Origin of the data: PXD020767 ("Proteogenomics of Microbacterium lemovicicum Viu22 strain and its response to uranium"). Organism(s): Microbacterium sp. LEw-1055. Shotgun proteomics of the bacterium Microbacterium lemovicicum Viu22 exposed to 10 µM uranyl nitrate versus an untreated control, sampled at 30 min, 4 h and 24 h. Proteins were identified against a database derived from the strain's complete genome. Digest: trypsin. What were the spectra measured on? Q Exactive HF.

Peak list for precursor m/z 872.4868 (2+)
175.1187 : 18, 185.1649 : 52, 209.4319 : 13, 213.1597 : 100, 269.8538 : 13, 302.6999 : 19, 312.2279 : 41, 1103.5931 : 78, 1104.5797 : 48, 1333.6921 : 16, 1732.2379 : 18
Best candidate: VIVVTEPGLFSVAAADR
Estimated confidence: 0.90
Other contenders: none
Modifications: none
Theoretical neutral mass: 1742.9567 Da
Precursor mass error: +1.4 ppm
Cleavages seen: 4 of 16
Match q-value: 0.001
Measured neutral mass: 1742.959 Da
What each peak is:
* 175.1187 = y1
* 185.1649 = a2
* 213.1597 = b2
* 312.2279 = b3
* 1103.5931 = y11